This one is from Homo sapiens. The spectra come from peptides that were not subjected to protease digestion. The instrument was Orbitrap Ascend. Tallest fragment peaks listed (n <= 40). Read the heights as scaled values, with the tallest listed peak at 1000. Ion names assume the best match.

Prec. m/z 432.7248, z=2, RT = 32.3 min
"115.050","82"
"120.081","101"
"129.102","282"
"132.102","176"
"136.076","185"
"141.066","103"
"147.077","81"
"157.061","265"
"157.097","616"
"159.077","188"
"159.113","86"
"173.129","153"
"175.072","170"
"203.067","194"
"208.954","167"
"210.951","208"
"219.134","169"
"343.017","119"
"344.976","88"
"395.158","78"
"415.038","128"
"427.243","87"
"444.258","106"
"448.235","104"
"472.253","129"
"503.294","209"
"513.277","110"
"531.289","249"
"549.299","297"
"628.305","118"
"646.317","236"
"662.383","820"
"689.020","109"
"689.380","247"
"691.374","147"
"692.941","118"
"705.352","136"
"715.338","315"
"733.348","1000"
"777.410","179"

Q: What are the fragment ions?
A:
m/z 132.102: y1
m/z 175.072: a2
m/z 203.067: b2
m/z 219.134: y2
m/z 444.258: a4
m/z 472.253: b4
m/z 531.289: y5-H2O
m/z 549.299: y5
m/z 628.305: b6-H2O
m/z 646.317: b6
m/z 662.383: y6
m/z 705.352: a7
m/z 715.338: b7-H2O
m/z 733.348: b7
m/z 777.410: y7

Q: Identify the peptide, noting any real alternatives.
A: SDIRSSSL (0.99)

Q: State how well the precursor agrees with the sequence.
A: Calc. m/z 432.7247, error +0.2 ppm.

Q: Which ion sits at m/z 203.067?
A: For m/z 203.067, the assignment is b2: the first 2 residues (SD), charge 1+.